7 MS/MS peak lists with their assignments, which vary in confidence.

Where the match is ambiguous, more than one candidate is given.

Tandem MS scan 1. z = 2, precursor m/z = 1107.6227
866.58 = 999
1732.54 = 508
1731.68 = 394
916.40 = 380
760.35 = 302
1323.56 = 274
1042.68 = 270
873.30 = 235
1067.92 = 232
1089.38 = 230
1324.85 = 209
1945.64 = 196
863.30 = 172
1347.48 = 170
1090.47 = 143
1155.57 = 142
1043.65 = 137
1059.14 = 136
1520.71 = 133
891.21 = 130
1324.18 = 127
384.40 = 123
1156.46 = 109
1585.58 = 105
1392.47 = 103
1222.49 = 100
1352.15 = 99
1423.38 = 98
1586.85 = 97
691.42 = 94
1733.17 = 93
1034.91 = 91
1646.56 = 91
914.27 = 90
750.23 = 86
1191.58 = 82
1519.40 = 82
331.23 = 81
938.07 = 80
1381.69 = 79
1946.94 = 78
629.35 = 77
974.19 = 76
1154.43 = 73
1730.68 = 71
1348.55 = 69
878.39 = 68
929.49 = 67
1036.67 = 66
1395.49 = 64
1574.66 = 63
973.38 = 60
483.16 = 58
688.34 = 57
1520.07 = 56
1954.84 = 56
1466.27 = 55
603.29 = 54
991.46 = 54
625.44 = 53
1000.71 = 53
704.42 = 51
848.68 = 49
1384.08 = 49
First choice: (+42.01)-LIDVPDPVPALDLGQQLQLK, 35%; or none of these, 65%
Observed mass: 2213.231 Da
Peaks accounted for: y5 = 629.35, y10 = 1155.57, y12 +PA = 1323.56, y14 +PV = 1519.40, y14(2+) = 760.35, y16 +PD = 1731.68, y16(2+) = 866.58, y17(2+) +V = 916.40, y18 +D = 1945.64, y18(2+) = 973.38, b8 = 891.21, b10 +PA = 1059.14, b15 = 1585.58, b18 +QLQ = 1954.84, b8-H2O = 873.30, b11-H2O = 1154.43, a8 = 863.30, y10 M+1 = 1156.46

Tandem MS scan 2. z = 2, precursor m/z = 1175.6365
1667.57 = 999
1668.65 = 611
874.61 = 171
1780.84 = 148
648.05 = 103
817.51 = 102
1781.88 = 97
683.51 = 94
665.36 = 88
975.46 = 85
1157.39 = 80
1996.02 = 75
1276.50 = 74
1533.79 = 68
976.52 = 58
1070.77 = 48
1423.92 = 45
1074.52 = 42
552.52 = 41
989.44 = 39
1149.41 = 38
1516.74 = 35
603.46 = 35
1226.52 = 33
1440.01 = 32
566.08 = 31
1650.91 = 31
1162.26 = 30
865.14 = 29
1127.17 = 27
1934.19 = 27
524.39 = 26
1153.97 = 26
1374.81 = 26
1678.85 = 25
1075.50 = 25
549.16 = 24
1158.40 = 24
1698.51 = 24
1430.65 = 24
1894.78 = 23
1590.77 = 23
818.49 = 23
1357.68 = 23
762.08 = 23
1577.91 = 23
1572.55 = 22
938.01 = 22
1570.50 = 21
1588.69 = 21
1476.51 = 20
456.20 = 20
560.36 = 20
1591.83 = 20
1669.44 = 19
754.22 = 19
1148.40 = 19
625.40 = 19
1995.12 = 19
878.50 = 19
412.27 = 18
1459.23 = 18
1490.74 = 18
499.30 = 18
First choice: GQAVTLLPFFTSLTGGSLE(+14.02)ELR, 65%; or GQAVTLLPFFTSLTGGSLEE(+14.02)LR, 25%
Localization is not certain.
Observed mass: 2349.258 Da
Peaks accounted for (first sequence): y4 = 560.36, y7 +GSL = 817.51, y8 +G = 874.61, y9 +T = 975.46, y12 +TSL = 1276.50, y15 +PFF = 1667.57, y16 +L = 1780.84, b7 = 683.51, b10 +PFF = 1074.52, b15 = 1533.79, b16 +G = 1590.77, b19 +SLE(+14.02) = 1934.19, y15-NH3 = 1650.91, b7-H2O = 665.36, b13-H2O = 1357.68, b15-NH3 = 1516.74, y7 M+1 = 818.49, y9 M+1 = 976.52, b10 M+1 = 1075.50, b16 M+1 = 1591.83, y15 M+1 = 1668.65, y16 M+1 = 1781.88

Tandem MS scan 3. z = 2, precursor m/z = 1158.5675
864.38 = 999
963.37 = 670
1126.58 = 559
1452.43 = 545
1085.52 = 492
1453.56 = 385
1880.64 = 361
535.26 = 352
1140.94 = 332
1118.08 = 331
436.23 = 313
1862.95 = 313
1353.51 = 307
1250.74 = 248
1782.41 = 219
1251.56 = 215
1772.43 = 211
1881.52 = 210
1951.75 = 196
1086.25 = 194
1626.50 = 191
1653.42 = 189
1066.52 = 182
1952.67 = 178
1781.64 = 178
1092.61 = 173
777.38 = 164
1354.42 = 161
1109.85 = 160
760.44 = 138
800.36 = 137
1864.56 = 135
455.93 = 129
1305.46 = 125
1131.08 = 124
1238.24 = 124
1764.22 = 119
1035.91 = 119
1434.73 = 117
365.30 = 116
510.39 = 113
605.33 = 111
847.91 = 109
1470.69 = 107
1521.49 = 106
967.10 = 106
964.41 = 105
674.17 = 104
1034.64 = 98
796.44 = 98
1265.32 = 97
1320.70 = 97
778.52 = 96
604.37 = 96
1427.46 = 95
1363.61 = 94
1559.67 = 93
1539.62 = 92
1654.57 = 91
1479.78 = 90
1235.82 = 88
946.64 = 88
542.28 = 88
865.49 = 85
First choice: ALLFVMM(+31.99)DLTGEVSNGAVAM(+15.99)AK, 55%; or ALLFVM(+31.99)MDLTGEVSNGAVAM(+15.99)AK, 35%
Localization is not certain.
Observed mass: 2315.120 Da
Peaks accounted for (first sequence): y3 +M(+15.99)AK = 365.30, y4 +A = 436.23, y5 +V = 535.26, y8 +NGA = 777.38, y9 +S = 864.38, y10 +V = 963.37, y11 +E = 1092.61, y14 +LTG = 1363.61, y17 +MM(+31.99)D = 1772.43, b12 = 1353.51, b13 +V = 1452.43, b14 +S = 1539.62, b15 +N = 1653.42, b17 +GA = 1781.64, b18 +V = 1880.64, b19 +A = 1951.75, b14-H2O = 1521.49, b9 or y20(2+) = 1066.52, y8 M+1 = 778.52, y9 M+1 = 865.49, y10 M+1 = 964.41, b12 M+1 = 1354.42, b13 M+1 = 1453.56, b15 M+1 = 1654.57, b18 M+1 = 1881.52, b19 M+1 = 1952.67

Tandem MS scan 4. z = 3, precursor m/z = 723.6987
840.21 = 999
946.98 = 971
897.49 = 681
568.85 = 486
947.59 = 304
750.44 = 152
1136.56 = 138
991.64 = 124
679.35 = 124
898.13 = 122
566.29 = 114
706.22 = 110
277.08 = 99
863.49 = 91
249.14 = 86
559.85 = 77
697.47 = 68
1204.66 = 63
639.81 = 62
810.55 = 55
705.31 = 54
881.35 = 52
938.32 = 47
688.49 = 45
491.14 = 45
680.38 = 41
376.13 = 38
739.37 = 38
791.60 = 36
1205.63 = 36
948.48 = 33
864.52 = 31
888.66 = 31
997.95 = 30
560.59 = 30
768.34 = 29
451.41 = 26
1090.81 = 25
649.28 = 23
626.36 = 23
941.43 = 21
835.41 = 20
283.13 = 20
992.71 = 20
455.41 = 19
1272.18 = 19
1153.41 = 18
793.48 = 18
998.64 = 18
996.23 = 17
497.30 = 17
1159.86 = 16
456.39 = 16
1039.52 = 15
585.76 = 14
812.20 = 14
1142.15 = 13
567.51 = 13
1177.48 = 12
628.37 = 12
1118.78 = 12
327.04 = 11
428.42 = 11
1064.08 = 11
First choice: (+26.02)-SYVDPSTDERLSYTQLLR, 80%; or none of these, 20%
Observed mass: 2168.074 Da
Peaks accounted for: y10(2+) = 639.81, y11(2+) +D = 697.47, y13(2+) +ST = 791.60, y14(2+) +P = 840.21, y14(3+) = 560.59, y15(2+) +D = 897.49, y16(2+) +V = 946.98, b2 +(+26.02)-SY = 277.08, b3 +V = 376.13, b4 +D = 491.14, b16(2+) = 941.43, b17(2+) +L = 997.95, y9-H2O(2+) = 566.29, a2 = 249.14, y7-NH3 or a8 = 863.49

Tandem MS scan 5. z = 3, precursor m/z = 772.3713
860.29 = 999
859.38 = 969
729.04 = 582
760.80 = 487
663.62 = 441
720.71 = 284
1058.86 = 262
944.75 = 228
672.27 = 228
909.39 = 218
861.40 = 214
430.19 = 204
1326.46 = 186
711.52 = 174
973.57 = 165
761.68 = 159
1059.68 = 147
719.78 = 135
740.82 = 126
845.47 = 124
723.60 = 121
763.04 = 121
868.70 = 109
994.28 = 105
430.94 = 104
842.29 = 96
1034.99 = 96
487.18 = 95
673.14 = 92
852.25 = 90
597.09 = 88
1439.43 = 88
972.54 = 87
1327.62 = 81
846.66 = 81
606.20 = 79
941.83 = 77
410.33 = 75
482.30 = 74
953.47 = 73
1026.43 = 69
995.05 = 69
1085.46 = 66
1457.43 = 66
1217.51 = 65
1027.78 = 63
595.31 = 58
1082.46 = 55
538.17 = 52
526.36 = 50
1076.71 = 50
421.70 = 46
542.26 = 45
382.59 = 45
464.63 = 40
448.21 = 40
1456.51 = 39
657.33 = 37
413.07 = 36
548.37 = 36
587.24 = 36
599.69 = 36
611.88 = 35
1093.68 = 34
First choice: QAEVANQETKEDLPAE(+14.02)NGETK, 55%; or QAEVANQETKEDLPAENGE(+14.02)TK, 25%; or none of these, 20%
Localization is not certain.
Observed mass: 2314.092 Da
Peaks accounted for (first sequence): y5 = 548.37, y8 +PAE(+14.02) = 859.38, y8(2+) = 430.19, y9 +L = 972.54, y13(2+) = 723.60, y16(2+) +NQE = 909.39, y17(2+) +A = 944.75, y18(2+) +V = 994.28, y19(2+) +E = 1058.86, b12(2+) = 672.27, b13 +L = 1456.51, b13(2+) = 729.04, b4-H2O = 410.33, b5-NH3 = 482.30, b6-H2O = 595.31, b9-H2O = 953.47, b13-H2O(2+) = 719.78, y8-NH3 or a8 = 842.29, y15(2+) or b8-H2O = 852.25

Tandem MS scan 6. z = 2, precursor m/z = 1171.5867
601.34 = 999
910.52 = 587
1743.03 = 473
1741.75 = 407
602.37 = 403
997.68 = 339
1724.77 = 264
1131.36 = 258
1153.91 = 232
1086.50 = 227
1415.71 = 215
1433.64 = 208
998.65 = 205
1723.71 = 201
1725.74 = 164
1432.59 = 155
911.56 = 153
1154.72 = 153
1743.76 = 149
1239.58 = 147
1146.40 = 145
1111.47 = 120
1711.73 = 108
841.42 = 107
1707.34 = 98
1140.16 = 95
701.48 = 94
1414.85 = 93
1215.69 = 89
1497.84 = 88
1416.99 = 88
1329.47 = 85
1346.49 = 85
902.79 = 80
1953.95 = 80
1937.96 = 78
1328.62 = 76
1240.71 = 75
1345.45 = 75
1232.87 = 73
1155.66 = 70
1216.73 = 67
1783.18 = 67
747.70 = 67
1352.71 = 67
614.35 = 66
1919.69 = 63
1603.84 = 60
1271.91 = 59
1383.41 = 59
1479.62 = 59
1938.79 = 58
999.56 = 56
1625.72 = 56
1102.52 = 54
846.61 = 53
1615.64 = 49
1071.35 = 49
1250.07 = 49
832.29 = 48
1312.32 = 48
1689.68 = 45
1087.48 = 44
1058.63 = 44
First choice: QLM(+15.99)NQSQNE(+14.02)ELSPLVPVETR, 35%; or none of these, 65%
Observed mass: 2341.159 Da
Peaks accounted for: y5 = 601.34, y8 +PLV = 910.52, y9 +S = 997.68, y11 +EL = 1239.58, y15 = 1711.73, y17 +NQ = 1953.95, b11 = 1345.45, b12 +S = 1432.59, b15 +PLV = 1741.75, b17 +PV = 1937.96, y13-NH3 = 1479.62, b5-NH3 = 614.35, b6-NH3 = 701.48, b9-NH3 = 1086.50, b11-NH3 = 1328.62, b12-NH3 = 1415.71, b14-NH3 = 1625.72, b15-H2O = 1723.71, b15-NH3 = 1724.77, y5 M+1 = 602.37, y8 M+1 = 911.56, y9 M+1 = 998.65, b9-NH3 M+1 = 1087.48, y11 M+1 = 1240.71, b15-NH3 M+1 = 1725.74, b17 M+1 = 1938.79

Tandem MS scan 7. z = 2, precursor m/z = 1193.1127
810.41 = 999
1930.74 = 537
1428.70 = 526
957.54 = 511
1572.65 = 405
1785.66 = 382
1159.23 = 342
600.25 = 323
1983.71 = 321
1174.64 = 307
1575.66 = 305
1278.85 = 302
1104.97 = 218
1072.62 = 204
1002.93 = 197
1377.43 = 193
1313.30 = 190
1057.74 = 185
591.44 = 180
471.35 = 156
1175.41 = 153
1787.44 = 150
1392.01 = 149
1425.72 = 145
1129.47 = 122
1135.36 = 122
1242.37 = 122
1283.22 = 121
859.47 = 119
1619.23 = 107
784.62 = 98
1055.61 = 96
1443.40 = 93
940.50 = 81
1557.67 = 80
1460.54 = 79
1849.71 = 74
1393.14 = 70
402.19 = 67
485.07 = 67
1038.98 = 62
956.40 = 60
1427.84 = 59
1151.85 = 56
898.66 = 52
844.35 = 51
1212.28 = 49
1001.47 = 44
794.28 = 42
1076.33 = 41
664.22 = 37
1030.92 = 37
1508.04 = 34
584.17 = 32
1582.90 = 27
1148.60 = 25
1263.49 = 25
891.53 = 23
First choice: LLDIE(+14.02)SQEELEDFPLPTVQR, 30%; or none of these, 70%
Observed mass: 2384.211 Da
Peaks accounted for: y3 +VQR = 402.19, y5 +PT = 600.25, y7 +PL = 810.41, y8 +F = 957.54, y9 +D = 1072.62, y12 +ELE = 1443.40, y13 +E = 1572.65, y16 +E(+14.02)SQ = 1930.74, b11 = 1313.30, b12 +D = 1428.70, b13 +F = 1575.66, b15 +PL = 1785.66, b17 +PT = 1983.71, y4-H2O = 485.07, y8-NH3 = 940.50, y9-NH3 = 1055.61, y12-H2O = 1425.72, b13-H2O = 1557.67

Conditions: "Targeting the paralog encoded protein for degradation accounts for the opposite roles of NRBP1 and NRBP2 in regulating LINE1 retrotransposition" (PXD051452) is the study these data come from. The sample comes from Homo sapiens. The digest was prepared with trypsin. MS2 resolution: low (0.5 m/z tolerance).